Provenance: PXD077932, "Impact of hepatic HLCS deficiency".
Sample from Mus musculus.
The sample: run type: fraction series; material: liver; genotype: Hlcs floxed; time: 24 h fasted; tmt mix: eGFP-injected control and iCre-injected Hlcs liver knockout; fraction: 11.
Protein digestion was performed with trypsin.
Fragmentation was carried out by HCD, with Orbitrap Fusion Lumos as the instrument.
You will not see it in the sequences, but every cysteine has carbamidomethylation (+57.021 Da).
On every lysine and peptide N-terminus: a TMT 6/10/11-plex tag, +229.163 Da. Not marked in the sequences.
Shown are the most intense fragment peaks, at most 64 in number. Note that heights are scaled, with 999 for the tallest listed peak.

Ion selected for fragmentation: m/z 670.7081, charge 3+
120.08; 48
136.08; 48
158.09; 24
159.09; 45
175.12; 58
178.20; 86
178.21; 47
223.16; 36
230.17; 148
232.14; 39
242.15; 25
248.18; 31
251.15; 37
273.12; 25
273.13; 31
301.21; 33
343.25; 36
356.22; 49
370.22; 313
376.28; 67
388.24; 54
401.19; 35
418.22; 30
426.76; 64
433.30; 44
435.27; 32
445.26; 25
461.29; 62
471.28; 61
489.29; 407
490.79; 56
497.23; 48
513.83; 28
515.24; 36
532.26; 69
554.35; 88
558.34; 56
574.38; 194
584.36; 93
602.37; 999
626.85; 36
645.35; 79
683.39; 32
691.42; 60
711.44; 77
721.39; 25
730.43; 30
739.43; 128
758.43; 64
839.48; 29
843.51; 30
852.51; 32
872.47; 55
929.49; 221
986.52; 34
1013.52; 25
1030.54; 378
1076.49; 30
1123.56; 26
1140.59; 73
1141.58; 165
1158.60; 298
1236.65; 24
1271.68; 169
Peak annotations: y1-NH3 = 158.09 | W immonium = 159.09 | y1 = 175.12 | internal-LH-CO = 223.16 | whole tag = 230.17 | y2 = 232.14 | internal-LQ = 242.15 | internal-LH = 251.15 | internal-TGN = 273.12 | b1 = 301.21 | b5++ = 370.22 | b2 = 388.24 | y3-NH3 = 401.19 | y3 = 418.22 | b6++ = 426.76 | a3 = 461.29 | b3-H2O = 471.28 | b3 = 489.29 | b7++ = 490.79 | y4-NH3 = 515.24 | y4 = 532.26 | a4 = 574.38 | b4-H2O = 584.36 | b4 = 602.37 | b10++ = 626.85 | y5 = 645.35 | b11++ = 683.39 | a5 = 711.44 | b5 = 739.43 | y6 = 758.43 | b6 = 852.51 | y7 = 872.47 | y8 = 929.49 | y9-NH3 = 1013.52 | y9 = 1030.54 | y10-H2O = 1140.59 | y10-NH3 = 1141.58 | y10 = 1158.60 | y11 = 1271.68
First choice: ASTLHLQTGNLLNWGR [0.99]
Modified residues: only the fixed ones
Chemical formula: C86[13C]4H145N26[15N]O25
Theoretical neutral mass: 2009.1009 Da
Backbone bonds with an ion: 15 of 15
Source protein: Glutamate--cysteine ligase regulatory subunit (Gclm, O09172)
Species: Mus musculus